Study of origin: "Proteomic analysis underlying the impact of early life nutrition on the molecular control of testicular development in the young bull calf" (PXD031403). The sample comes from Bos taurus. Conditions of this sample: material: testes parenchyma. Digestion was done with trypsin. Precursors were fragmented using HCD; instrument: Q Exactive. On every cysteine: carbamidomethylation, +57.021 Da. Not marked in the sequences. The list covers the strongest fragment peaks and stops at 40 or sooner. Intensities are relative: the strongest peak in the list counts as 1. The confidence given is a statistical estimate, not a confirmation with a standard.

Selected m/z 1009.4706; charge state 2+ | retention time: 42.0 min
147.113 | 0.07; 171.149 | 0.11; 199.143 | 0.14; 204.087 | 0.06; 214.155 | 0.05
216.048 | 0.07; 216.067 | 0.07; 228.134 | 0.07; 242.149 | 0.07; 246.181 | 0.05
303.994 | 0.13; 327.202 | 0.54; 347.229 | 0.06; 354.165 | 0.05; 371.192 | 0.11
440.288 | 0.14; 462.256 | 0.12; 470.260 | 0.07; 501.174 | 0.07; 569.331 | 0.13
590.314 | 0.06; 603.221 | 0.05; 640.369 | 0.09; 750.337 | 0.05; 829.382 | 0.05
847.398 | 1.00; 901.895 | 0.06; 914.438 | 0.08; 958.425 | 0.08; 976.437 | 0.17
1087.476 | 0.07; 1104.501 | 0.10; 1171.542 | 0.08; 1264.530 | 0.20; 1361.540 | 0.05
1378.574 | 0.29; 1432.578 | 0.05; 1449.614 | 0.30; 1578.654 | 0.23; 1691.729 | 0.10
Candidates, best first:
  VVQLEANCQEPCQDTVK (firm, 99%)
Theoretical neutral mass: 2016.9245 Da
Protein match: Fibrinogen gamma-B chain (FGG, P12799)
Position in protein: 152-168
Organism: Bos taurus
Neutral mass: 2016.927 Da
Peaks accounted for: 147.113 -> y1; 246.181 -> y2; 347.229 -> y3; 462.256 -> y4; 590.314 -> y5; 847.398 -> y7; 976.437 -> y8; 1104.501 -> y9; 1264.530 -> y10; 1378.574 -> y11; 1449.614 -> y12; 1578.654 -> y13; 1691.729 -> y14; 199.143 -> b2; 327.202 -> b3; 440.288 -> b4; 569.331 -> b5; 640.369 -> b6; 914.438 -> b8; 1171.542 -> b10; 829.382 -> y7-H2O; 958.425 -> y8-H2O; 1087.476 -> y9-NH3; 1361.540 -> y11-NH3; 1432.578 -> y12-NH3; 901.895 -> y15-NH3 2+; 171.149 -> a2; 214.155 -> int(QL-CO); 228.134 -> int(VQ); 242.149 -> int(QL); 371.192 -> int(QLE); 470.260 -> int(VQLE); 501.174 -> int(PCQD)